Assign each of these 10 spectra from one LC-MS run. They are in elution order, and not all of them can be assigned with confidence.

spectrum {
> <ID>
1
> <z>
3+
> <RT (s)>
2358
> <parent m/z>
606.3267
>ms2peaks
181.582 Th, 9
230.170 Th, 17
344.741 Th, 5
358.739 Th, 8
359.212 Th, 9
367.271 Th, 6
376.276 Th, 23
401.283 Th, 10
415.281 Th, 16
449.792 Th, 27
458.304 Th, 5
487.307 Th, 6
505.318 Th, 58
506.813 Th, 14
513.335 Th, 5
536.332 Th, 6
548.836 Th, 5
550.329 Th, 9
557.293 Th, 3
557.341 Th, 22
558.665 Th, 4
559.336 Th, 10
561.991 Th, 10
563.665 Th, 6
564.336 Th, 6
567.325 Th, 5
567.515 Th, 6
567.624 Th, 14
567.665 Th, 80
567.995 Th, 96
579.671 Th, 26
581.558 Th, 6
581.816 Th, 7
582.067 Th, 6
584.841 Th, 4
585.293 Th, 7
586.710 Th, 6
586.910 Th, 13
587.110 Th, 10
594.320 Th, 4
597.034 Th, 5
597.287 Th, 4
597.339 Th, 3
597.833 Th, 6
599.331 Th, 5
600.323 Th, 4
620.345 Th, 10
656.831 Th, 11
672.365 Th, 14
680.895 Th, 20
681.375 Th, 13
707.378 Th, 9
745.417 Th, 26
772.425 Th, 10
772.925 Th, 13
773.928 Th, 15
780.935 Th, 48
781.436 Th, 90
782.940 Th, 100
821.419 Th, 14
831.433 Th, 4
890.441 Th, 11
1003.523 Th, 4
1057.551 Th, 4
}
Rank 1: (tmt)-EK(tmt)IS(ph)NSDEK(tmt), probability 0.99
Annotated peaks: y_1 +K(tmt) at 376.276, y_2 +E at 505.318, y_3 +D at 620.345, y_4 +S at 707.378, y_5 +N at 821.419, b_1 +(tmt)-E at 359.212, b_2++ +K(tmt) at 358.739, b_3++ +I at 415.281, b_7++ at 656.831, y_2-H2O at 487.307, y_6-H3PO4 at 890.441, y_7-H3PO4 at 1003.523, y_8-H3PO4++ at 680.895, b_4-H3PO4++ at 449.792, b_5-H3PO4++ at 506.813, b_6-H3PO4++ at 550.329, b_8-H3PO4++ at 672.365, prec-H2O+++ at 600.323, intact tag at 230.170

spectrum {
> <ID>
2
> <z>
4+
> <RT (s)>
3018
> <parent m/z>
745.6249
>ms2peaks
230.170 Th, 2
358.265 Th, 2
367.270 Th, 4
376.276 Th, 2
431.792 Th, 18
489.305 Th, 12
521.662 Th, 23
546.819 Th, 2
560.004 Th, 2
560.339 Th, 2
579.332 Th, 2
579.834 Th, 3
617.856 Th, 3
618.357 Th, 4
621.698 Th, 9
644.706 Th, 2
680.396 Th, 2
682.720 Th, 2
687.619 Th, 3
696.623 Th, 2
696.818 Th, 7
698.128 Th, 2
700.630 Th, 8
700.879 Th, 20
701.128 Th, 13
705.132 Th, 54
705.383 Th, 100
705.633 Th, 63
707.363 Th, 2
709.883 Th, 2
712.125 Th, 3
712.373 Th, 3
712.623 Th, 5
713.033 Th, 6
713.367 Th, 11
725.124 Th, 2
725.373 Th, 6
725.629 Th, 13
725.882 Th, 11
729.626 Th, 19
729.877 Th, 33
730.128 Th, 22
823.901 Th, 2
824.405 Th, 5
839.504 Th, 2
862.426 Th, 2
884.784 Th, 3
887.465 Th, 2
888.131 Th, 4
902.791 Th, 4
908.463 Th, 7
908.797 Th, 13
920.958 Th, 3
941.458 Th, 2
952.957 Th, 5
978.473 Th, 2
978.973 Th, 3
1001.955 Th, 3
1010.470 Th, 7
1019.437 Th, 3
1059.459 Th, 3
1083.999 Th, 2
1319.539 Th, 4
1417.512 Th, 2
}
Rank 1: (tmt)-DM(ox)NETNS(ph)NADIK(tmt)DDEK(tmt)K(tmt), probability 0.60; else (tmt)-DM(ox)NET(ph)NSNADIK(tmt)DDEK(tmt)K(tmt), probability 0.40
Localization is not certain.
Annotated peaks under the best match: y_1 +K(tmt) at 376.276, y_2++ +K(tmt) at 367.270, y_3++ +E at 431.792, y_4++ +D at 489.305, y_5++ +D at 546.819, y_7+++ +IK(tmt) at 521.662, y_8++ +D at 839.504, y_8+++ at 560.004, y_10+++ +NA at 621.698, b_10 at 1417.512, b_13++ +IK(tmt)D at 1001.955, b_14++ +D at 1059.459, y_1-H2O at 358.265, b_7-H3PO4 at 1019.437, b_10-H3PO4 at 1319.539, b_13-H3PO4++ at 952.957, b_14-H3PO4++ at 1010.470, prec-CH4SO++++ at 729.626, intact tag at 230.170, y_8+++ 13C at 560.339, prec-CH4SO++++ 13C at 729.877, prec-CH4SO++++ 13C2 at 730.128

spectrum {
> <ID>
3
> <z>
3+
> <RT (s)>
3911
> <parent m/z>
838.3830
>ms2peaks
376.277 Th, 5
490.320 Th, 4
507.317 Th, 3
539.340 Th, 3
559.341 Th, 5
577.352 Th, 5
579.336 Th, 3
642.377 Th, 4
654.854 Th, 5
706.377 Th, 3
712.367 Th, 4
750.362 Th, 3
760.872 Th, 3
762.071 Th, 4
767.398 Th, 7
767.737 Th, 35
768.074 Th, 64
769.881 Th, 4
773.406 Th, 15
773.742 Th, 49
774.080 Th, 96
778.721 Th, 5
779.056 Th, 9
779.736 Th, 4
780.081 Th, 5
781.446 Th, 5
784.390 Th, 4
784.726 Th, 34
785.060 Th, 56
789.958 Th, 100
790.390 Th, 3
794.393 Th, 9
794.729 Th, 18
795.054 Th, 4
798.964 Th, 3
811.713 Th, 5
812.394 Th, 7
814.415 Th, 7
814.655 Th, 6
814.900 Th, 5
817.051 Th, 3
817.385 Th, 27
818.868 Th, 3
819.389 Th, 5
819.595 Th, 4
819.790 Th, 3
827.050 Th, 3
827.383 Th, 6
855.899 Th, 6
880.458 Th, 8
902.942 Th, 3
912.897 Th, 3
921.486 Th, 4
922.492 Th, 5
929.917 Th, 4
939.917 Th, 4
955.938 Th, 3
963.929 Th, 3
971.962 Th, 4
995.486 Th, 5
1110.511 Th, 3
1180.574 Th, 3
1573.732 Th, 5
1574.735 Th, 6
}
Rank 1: (tmt)-SYVLNDEETYEHM(ox)S(ph)NK(tmt), probability 0.70; else (tmt)-SYVLNDEET(ph)YEHM(ox)SNK(tmt), probability 0.15
Localization is not certain.
Annotated peaks under the best match: y_1 +K(tmt) at 376.277, y_2 +N at 490.320, b_3 +(tmt)-SYV at 579.336, b_6 +LND at 921.486, y_3-H3PO4 at 559.341, y_4-H3PO4 at 706.377, prec-CH4SO+++ at 817.051, b_6 13C at 922.492

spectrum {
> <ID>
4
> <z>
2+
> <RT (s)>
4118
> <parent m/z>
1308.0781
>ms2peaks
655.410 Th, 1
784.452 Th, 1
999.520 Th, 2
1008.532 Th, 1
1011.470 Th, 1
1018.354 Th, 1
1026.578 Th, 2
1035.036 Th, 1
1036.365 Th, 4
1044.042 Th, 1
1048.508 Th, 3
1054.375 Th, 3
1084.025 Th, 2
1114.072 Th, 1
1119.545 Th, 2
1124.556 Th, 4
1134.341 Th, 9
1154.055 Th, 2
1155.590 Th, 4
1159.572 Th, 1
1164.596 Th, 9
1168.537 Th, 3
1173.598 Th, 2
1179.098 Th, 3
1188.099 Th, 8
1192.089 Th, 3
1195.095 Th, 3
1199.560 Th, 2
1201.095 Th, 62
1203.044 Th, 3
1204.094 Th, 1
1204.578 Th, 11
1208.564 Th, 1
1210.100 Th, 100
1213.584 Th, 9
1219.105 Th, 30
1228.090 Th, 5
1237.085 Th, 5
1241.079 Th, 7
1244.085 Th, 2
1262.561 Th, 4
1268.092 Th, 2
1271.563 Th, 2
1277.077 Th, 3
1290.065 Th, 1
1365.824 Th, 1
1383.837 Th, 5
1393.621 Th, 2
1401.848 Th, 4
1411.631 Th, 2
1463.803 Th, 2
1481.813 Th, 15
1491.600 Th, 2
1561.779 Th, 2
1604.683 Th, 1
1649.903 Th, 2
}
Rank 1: (tmt)-RLSS(ph)EEIK(tmt)PAGC(cam)C(cam)S(ph)AAC(cam)T, probability 0.60; else (tmt)-RLS(ph)SEEIK(tmt)PAGC(cam)C(cam)S(ph)AAC(cam)T, probability 0.40
Localization is not certain.
Annotated peaks under the best match: y_10 at 1134.341, y_11 +K(tmt) at 1491.600, y_12 +I at 1604.683, b_6 at 1011.470, b_7 +I at 1124.556, b_8 +K(tmt) at 1481.813, b_10 +PA at 1649.903, b_16++ at 1168.537, y_10-H3PO4 at 1036.365, y_11-H3PO4 at 1393.621, b_4-H3PO4 at 655.410, b_5-H3PO4 at 784.452, b_7-H3PO4 at 1026.578, b_8-H3PO4 at 1383.837, b_8-H2O at 1463.803, b_14-H3PO4++ at 1048.508, b_15-H3PO4++ at 1084.025, b_16-H3PO4++ at 1119.545, b_17-H3PO4++ at 1199.560

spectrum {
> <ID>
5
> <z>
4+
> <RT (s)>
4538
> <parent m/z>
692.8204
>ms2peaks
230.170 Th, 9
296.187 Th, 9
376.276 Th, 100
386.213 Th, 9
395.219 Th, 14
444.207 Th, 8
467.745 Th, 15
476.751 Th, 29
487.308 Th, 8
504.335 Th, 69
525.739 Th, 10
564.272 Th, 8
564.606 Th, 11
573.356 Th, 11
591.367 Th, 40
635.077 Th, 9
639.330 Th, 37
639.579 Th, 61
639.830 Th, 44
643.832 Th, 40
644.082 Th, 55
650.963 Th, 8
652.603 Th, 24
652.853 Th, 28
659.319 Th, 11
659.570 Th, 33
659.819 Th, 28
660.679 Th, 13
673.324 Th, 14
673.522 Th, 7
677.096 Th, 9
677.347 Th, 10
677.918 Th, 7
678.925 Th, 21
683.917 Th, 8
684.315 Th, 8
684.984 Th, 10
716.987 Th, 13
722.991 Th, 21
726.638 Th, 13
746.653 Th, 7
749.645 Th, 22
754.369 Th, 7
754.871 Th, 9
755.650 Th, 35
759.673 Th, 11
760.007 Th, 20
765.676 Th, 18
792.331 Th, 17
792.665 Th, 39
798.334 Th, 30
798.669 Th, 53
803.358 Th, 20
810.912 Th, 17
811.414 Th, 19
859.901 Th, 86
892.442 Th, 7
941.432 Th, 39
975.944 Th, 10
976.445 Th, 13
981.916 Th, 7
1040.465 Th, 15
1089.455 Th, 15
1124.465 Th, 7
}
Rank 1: (tmt)-HLEDLERSNS(ph)DIYS(ph)ESQK(tmt), probability 0.50; else (tmt)-HLEDLERS(ph)NSDIYS(ph)ESQK(tmt), probability 0.35
Localization is not certain.
Annotated peaks under the best match: y_1 +K(tmt) at 376.276, y_2 +Q at 504.335, y_3 +S at 591.367, y_3++ at 296.187, y_5++ +S(ph)E at 444.207, y_6++ +Y at 525.739, b_11++ at 803.358, b_12++ +I at 859.901, b_13++ +Y at 941.432, b_15++ +S(ph)E at 1089.455, b_15+++ at 726.638, b_16+++ +S at 755.650, b_17+++ +Q at 798.334, y_2-NH3 at 487.308, y_3-H2O at 573.356, y_5-H3PO4++ at 395.219, y_6-H3PO4++ at 476.751, b_11-H3PO4++ at 754.369, b_12-H3PO4++ at 810.912, b_13-H3PO4++ at 892.442, b_14-H3PO4++ at 975.944, b_15-H3PO4++ at 1040.465, b_16-NH3++ at 1124.465, intact tag at 230.170, b_11-H3PO4++ 13C at 754.871, b_17+++ 13C at 798.669, b_12-H3PO4++ 13C at 811.414, b_14-H3PO4++ 13C at 976.445

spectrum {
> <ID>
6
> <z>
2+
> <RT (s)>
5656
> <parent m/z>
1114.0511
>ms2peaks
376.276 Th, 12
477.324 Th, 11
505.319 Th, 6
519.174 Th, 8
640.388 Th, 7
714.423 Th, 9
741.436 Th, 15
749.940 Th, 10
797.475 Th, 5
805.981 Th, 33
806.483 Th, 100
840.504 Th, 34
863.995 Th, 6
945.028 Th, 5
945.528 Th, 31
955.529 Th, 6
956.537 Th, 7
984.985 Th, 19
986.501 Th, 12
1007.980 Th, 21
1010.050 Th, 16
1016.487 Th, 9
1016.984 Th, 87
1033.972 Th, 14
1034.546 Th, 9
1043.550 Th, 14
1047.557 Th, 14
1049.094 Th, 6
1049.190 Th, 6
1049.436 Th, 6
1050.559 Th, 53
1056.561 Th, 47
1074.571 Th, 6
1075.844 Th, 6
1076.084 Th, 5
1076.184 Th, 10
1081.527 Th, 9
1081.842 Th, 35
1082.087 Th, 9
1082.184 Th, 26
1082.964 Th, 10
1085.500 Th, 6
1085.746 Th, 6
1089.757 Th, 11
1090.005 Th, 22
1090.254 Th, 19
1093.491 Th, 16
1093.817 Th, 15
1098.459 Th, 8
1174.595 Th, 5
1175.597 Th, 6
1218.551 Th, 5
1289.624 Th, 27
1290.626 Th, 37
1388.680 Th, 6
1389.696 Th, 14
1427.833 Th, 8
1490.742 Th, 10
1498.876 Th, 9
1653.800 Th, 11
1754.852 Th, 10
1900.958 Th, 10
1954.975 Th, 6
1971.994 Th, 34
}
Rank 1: (ac)-S(ph)EYDIAK(tmt)NDVTYTK(tmt), probability 0.99
Annotated peaks: y_1 +K(tmt) at 376.276, y_2 +T at 477.324, y_3 +Y at 640.388, y_4 +T at 741.436, y_5 +V at 840.504, y_6 +D at 955.529, y_10++ at 805.981, y_12++ +YD at 945.028, y_10-NH3++ at 797.475, b_4-H3PO4 at 519.174, b_8-H3PO4 at 1174.595, b_9-H3PO4 at 1289.624, b_10-H3PO4 at 1388.680, y_6 13C at 956.537, b_8-H3PO4 13C at 1175.597, b_9-H3PO4 13C at 1290.626

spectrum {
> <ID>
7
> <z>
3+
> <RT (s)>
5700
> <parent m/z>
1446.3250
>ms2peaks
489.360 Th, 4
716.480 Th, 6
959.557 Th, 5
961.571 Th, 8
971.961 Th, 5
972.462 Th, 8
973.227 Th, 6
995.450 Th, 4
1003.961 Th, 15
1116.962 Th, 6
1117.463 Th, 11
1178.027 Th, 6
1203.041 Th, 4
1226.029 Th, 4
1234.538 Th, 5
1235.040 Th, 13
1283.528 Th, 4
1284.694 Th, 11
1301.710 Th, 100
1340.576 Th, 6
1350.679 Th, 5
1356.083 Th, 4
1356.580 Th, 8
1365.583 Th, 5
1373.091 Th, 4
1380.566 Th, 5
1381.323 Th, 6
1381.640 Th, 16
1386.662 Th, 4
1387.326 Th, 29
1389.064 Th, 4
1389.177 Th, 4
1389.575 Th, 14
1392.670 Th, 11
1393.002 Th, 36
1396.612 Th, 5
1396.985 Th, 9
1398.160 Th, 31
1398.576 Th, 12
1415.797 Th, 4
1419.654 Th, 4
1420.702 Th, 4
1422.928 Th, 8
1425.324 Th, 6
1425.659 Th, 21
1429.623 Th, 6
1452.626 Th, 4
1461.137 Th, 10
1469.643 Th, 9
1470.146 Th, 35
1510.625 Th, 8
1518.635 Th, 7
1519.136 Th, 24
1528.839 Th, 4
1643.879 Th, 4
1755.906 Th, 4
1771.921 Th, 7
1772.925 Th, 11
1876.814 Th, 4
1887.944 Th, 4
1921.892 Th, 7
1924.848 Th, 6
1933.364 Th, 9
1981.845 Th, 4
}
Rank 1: (tmt)-K(tmt)ENEM(ox)NEANNNEDNYS(ph)DENNIPNENMNIIK(tmt), probability 0.90
Annotated peaks: y_2 +IK(tmt) at 489.360, y_6 at 961.571, y_9 +PNE at 1301.710, y_11 +NI at 1528.839, y_13 +EN at 1771.921, b_4 at 959.557, b_13++ at 1003.961, b_17++ at 1283.528, b_21++ at 1518.635, y_9-NH3 at 1284.694, b_13-NH3++ at 995.450, b_17-H3PO4++ at 1234.538, b_19-H3PO4++ at 1356.083, b_21-H3PO4++ at 1469.643, b_17-H3PO4++ 13C at 1235.040, b_19-H3PO4++ 13C at 1356.580, b_21++ 13C at 1519.136, y_13 13C at 1772.925

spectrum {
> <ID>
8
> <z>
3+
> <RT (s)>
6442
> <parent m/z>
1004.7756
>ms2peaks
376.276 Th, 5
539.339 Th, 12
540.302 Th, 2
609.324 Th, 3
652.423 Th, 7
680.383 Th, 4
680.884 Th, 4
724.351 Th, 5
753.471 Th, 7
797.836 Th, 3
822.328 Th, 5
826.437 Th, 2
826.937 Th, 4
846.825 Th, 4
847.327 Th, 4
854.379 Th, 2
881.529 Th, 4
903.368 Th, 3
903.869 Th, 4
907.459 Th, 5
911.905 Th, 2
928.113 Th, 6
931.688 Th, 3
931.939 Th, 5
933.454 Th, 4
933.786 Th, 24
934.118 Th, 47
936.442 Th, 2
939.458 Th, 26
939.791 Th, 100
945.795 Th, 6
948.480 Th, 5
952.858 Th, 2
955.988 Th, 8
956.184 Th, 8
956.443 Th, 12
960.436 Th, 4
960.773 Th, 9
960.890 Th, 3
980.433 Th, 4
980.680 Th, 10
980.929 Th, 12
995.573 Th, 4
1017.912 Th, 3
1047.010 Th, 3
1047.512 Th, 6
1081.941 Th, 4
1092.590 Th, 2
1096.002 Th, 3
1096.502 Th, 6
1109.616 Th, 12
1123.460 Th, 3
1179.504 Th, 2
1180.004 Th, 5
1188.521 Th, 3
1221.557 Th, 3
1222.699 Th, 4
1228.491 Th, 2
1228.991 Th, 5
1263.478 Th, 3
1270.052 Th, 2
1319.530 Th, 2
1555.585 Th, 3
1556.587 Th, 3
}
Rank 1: (tmt)-FYS(ph)DS(ph)ENEYEHLNNQTIYK(tmt), probability 0.99
Annotated peaks: y_1 +K(tmt) at 376.276, y_2 +Y at 539.339, y_3 +I at 652.423, y_4 +T at 753.471, y_5 +Q at 881.529, y_6 +N at 995.573, y_7 +N at 1109.616, y_8 +L at 1222.699, y_9++ +H at 680.383, y_11++ +YE at 826.437, y_15++ at 1096.002, b_2 +(tmt)-FY at 540.302, b_4 +S(ph)D at 822.328, y_7-NH3 at 1092.590, y_13-NH3++ at 939.458, y_15-H3PO4++ at 1047.010, b_3-H3PO4 at 609.324, b_4-H3PO4 at 724.351, b_8-H3PO4 at 1263.478, b_10-H3PO4 at 1555.585, b_11-H3PO4++ at 846.825, b_12-H3PO4++ at 903.368, b_17-H2O++ at 1228.491, b_17-NH3++ at 1228.991, y_9++ 13C at 680.884, y_11++ 13C at 826.937, b_11-H3PO4++ 13C at 847.327, b_12-H3PO4++ 13C at 903.869, y_15-H3PO4++ 13C at 1047.512, y_15++ 13C at 1096.502, b_10-H3PO4 13C at 1556.587

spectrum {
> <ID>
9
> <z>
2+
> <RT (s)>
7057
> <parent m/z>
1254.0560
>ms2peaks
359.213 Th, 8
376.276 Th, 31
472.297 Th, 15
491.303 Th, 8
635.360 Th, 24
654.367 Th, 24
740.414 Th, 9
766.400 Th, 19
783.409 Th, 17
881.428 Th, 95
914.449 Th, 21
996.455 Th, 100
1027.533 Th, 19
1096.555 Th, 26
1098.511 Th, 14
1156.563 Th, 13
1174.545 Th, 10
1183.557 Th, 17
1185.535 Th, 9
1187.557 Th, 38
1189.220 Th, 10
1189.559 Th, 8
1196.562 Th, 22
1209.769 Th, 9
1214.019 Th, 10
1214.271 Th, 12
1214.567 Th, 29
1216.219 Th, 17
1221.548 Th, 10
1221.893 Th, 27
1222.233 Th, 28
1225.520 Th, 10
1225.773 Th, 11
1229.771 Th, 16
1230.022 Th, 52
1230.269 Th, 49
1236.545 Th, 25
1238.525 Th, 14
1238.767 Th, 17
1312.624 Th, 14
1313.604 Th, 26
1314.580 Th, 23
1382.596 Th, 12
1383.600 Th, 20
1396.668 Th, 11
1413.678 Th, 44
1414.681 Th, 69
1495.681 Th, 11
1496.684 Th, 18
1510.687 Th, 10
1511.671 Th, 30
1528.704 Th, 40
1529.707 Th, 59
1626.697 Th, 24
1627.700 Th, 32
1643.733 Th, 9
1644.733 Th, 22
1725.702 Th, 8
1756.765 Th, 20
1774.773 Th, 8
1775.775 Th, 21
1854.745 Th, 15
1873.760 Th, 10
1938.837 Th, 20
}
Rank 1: (tmt)-ELYMDDTSES(ph)LMEYDK(tmt), probability 0.80; else (tmt)-ELYMDDTS(ph)ESLMEYDK(tmt), probability 0.20
Localization is not certain.
Annotated peaks under the best match: y_1 +K(tmt) at 376.276, y_2 +D at 491.303, y_3 +Y at 654.367, y_4 +E at 783.409, y_5 +M at 914.449, y_6 +L at 1027.533, b_1 +(tmt)-E at 359.213, b_2 +L at 472.297, b_3 +Y at 635.360, b_4 +M at 766.400, b_5 +D at 881.428, b_6 +D at 996.455, y_7-H3PO4 at 1096.555, y_9-H3PO4 at 1312.624, y_10-H3PO4 at 1413.678, y_11-H3PO4 at 1528.704, y_12-H3PO4 at 1643.733, y_13-H3PO4 at 1774.773, y_13-H2O at 1854.745, b_10-H3PO4 at 1382.596, b_11-H3PO4 at 1495.681, b_10-H3PO4 13C at 1383.600, y_10-H3PO4 13C at 1414.681, b_11-H3PO4 13C at 1496.684, y_11-H3PO4 13C at 1529.707

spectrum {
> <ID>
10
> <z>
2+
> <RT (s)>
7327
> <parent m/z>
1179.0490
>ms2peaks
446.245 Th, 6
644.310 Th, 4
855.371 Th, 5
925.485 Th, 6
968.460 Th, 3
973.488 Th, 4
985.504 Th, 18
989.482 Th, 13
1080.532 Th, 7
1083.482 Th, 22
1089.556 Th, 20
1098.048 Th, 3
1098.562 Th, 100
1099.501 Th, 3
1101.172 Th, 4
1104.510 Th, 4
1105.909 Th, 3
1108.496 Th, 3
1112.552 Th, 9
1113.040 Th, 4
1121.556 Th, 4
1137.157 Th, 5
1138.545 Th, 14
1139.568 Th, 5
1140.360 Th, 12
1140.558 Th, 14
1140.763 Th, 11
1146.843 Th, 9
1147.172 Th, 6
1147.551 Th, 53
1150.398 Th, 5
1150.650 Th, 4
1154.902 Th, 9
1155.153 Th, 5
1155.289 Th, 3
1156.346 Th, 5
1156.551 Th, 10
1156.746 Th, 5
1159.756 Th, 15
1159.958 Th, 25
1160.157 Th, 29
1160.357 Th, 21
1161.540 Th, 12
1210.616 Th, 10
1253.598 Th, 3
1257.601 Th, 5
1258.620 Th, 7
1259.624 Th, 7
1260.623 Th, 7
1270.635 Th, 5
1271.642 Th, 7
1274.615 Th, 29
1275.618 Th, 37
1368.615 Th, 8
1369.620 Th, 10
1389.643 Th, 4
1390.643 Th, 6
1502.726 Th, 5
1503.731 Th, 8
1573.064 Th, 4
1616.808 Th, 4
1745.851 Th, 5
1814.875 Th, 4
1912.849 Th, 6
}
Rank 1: (tmt)-TDS(ph)EILDGLDYSEM(ox)SK(tmt), probability 0.90
Annotated peaks: y_6 at 989.482, y_7 +D at 1104.510, y_9 +GL at 1274.615, y_10 +D at 1389.643, y_11 +L at 1502.726, b_2 +(tmt)-TD at 446.245, b_5 +S(ph)EI at 855.371, b_6 +L at 968.460, b_7 +D at 1083.482, b_9 +GL at 1253.598, b_10 +D at 1368.615, y_6-CH4SO at 925.485, y_9-CH4SO at 1210.616, b_4-H3PO4 at 644.310, b_7-H3PO4 at 985.504, b_10-H3PO4 at 1270.635, b_10-H3PO4 13C at 1271.642, y_9 13C at 1275.618, b_10 13C at 1369.620, y_10 13C at 1390.643

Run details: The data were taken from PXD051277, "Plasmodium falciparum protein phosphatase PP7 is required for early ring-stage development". Material from Plasmodium falciparum 3D7 was analysed. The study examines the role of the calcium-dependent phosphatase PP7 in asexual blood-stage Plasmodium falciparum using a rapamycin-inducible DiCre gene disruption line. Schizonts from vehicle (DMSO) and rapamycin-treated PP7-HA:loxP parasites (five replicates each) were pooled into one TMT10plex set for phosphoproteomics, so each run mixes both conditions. Sample details: strain: 3D7 DiCre PP7-HA:loxP; material: schizonts (saponin-lysed parasite pellet); medium: RPMI 1640 with Albumax II in human erythrocytes; extract: SMOAC phosphopeptide enrichment, basic reversed-phase fractionation; tmt channels: vehicle (DMSO) vs rapamycin-induced PP7 disruption, 5 each; fraction: fraction 4. Digested with trypsin. The measurements used Orbitrap Eclipse as the mass spectrometer and CID for fragmentation.